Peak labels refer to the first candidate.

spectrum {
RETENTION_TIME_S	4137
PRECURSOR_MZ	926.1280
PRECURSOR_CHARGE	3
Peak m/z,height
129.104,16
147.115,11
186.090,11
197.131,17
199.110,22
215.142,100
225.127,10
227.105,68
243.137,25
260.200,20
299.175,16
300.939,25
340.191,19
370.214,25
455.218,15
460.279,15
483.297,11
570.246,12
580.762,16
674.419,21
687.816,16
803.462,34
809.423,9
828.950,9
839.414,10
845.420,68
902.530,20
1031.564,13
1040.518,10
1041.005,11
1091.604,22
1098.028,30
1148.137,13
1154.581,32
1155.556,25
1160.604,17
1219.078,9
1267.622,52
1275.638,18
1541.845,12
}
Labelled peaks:
mz,ion
215.142,a2
227.105,internal PE
845.420,y22^3
1267.622,y22^2
803.462,y7
1154.581,y20^2
1098.028,y19^2
243.137,b2
199.110,internal PE-CO
674.419,y6
260.200,y2
902.530,y8
340.191,b3
1275.638,y11
129.104,y1-H2O
460.279,y4
455.218,internal PEID
1031.564,y9
570.246,internal PEIDD
147.115,y1
225.127,b2-H2O
1040.518,y18^2
809.423,y14^2
Match: ELPEIDDEFAKDVDEEVETLAELK
Chance of being right: 0.99
Alternative assignments: none found
Modified residues: none; Elemental formula: C121H190N26O48; Calculated monoisotopic mass: 2775.3226 Da; Mass error: +14.2 ppm; Bonds covered: 14 of 23; Neutral mass: 2775.362 Da

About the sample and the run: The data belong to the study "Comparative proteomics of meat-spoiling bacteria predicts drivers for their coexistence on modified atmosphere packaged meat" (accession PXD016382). The sample: material: bacterial cells; medium: meat simulation medium; time: exponential growth phase. Protease for the digest: trypsin. Mass spectrometer: Q Exactive HF-X. Fragmentation method: HCD.